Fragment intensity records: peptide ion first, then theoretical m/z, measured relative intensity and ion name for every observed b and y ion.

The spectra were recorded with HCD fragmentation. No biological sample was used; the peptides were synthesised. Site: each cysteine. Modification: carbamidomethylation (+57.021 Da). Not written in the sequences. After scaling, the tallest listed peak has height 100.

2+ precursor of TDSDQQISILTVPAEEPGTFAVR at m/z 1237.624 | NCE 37
-----
175.119,15 y1
217.082,7 b2
274.187,2 y2
304.114,4 b3
345.224,4 y3
419.141,9 b4
492.293,4 y4
547.199,12 b5
593.341,2 y5
650.362,1 y6
675.258,16 b6
747.415,60 y7
788.342,8 b7
875.374,3 b8
876.457,16 y8
988.458,2 b9
1005.500,3 y9
1076.537,2 y10
1129.587,3 y21++
1173.590,100 y11
1272.658,14 y12
1373.706,21 y13
1486.790,21 y14
1599.874,5 y15
1686.906,14 y16
1799.990,3 y17
1881.908,1 b18
-----

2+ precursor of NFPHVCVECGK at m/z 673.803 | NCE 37
-----
147.113,35 y1
204.134,39 y2
359.171,19 b3
364.165,58 y3
493.208,13 y4
494.721,100 y8++
496.230,16 b4
543.247,46 y9++
752.307,56 y6
851.375,78 y7
988.434,23 y8
1085.487,41 y9
-----

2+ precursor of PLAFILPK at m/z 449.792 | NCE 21
-----
147.113,3 y1
211.144,51 b2
244.166,35 y2
282.181,15 b3
357.250,6 y3
401.265,3 y7++
429.250,7 b4
470.334,5 y4
542.334,12 b5
617.402,15 y5
655.418,14 b6
688.439,100 y6
752.471,2 b7
801.523,32 y7
-----

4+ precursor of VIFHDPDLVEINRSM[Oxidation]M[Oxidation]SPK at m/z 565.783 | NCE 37
-----
147.113,18 y1
213.160,29 b2
244.166,100 y2
249.147,2 b4++
306.661,2 b5++
331.198,23 y3
360.228,2 b3
412.701,7 b7++
434.704,3 y7++
478.233,8 y4
491.726,10 y8++
497.287,20 b4
548.268,43 y9++
550.273,5 y14+++
612.314,80 b5
612.789,92 y10++
625.268,2 y5
634.301,9 y16+++
662.323,39 y11++
683.324,5 y17+++
709.367,2 b6
712.300,3 y6
718.865,10 y12++
774.912,2 b13++
776.379,3 y13++
818.428,12 b14++
824.394,98 b7
824.905,27 y14++
882.419,11 y15++
937.478,47 b8
950.948,2 y16++
982.444,7 y8
1036.546,3 b9
1095.529,3 y9
1165.589,1 b10
1224.571,4 y10
1278.673,1 b11
1323.640,3 y11
-----

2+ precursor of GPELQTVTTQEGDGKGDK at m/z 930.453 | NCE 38
-----
147.113,6 y1
155.081,52 b2
284.124,100 b3
319.161,29 y3
397.208,13 b4
447.256,11 y4
504.278,58 y5
525.267,8 b5
619.305,14 y6
676.326,35 y7
805.369,26 y8
933.427,8 y9
1034.475,21 y10
1135.523,34 y11
1234.591,19 y12
1335.639,22 y13
1463.697,8 y14
-----

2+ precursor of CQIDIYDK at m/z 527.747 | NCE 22
-----
147.113,13 y1
262.140,19 y2
289.096,60 b2
402.181,17 b3
425.203,24 y3
517.208,14 b4
538.287,22 y4
630.292,10 b5
653.314,57 y5
766.398,100 y6
793.355,4 b6
894.457,9 y7
908.382,5 b7
-----